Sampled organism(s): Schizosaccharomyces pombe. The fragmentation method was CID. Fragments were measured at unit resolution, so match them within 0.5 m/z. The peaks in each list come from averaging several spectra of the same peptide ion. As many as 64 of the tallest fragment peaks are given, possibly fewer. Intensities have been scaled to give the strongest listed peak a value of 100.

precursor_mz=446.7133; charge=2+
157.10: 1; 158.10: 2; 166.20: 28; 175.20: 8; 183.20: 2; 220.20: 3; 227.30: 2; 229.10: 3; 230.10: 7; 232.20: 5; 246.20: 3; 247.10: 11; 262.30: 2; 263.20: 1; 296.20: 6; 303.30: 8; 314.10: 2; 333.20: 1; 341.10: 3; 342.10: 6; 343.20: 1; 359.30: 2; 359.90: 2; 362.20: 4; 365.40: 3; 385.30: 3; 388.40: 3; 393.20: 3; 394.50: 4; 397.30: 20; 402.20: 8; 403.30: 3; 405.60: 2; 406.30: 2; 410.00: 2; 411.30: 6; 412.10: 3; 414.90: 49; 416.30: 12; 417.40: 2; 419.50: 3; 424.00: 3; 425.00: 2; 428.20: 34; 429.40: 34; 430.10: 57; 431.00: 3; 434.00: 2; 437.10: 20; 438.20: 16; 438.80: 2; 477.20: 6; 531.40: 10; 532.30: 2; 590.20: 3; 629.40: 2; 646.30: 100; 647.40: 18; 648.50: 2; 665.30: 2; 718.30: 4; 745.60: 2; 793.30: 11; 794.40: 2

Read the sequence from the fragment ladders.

The precursor at m/z 446.7133, charge 2+, has a neutral mass of 891.412 Da.

Reading from the C-terminal end, the y series starts at water plus a proton (19.018):
y1 175.20: +156.18 = R
y2 303.30: +128.10 = K/Q
y3 416.30: +113.00 = L/I
y4 531.40: +115.10 = D
y5 646.30: +114.90 = D
y6 793.30: +147.00 = possibly F, or M(+15.99)
Step from the last y ion to MH+: 99.12 = V

b series read N-terminus first; origin at a proton (1.007):
b2 247.10: +246.09 = possibly D + M, or F + V, or M(+15.99) + V
b3 362.20: +115.10 = D
b4 477.20: +115.00 = D
b5 590.20: +113.00 = L/I
b6 718.30: +128.10 = K/Q
MH+ - H2O - last b ion: 156.11 = R

What the steps support is V{147.00}DDL(K/Q)R; they leave the rest open. Each L may be isoleucine.

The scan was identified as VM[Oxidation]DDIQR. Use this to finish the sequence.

The gap of 147.00 is M[Oxidation], calculated 147.035.
The whole peptide comes to 891.412 Da, against 891.412 measured.

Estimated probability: 99%
Ions assigned: y1-NH3 158.10, y1 175.20, b2-H2O 229.10, b2 247.10, y2 303.30, b3 362.20, y6(2+) 397.30, y3 416.30, y3+i 417.40, b4 477.20, y4 531.40, y4+i 532.30, b5 590.20, y5 646.30, y5+i 647.40, b6 718.30, y6 793.30, y6+i 794.40